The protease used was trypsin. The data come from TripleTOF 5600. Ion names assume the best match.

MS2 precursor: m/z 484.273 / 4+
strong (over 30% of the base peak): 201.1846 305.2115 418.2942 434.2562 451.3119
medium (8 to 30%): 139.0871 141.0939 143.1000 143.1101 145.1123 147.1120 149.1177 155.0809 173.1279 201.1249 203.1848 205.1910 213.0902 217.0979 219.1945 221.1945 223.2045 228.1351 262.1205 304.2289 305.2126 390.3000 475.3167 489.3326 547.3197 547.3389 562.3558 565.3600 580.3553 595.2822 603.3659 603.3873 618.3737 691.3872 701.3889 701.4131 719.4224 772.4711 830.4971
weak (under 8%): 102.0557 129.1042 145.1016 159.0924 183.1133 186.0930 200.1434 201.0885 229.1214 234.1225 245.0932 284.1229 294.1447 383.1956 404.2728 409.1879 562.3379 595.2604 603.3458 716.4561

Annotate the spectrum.
| m/z | ion |
|---|---|
| 102.06 | E immonium |
| 305.21 | intact tag |
| 390.30 | a1 |
| 409.19 | internal FNF |
| 418.29 | b1 |
| 451.31 | y1 |
| 489.33 | b2 |
| 562.36 | y2-H2O |
| 580.36 | y2 |
| 618.37 | b3 |
| 691.39 | y3-NH3 |
| 701.41 | b4-H2O |
| 719.42 | b4 |

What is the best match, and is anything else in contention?
1) [+304.2054]-LAETVFNFQEK[+304.2054] (99%)

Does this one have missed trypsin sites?
None present.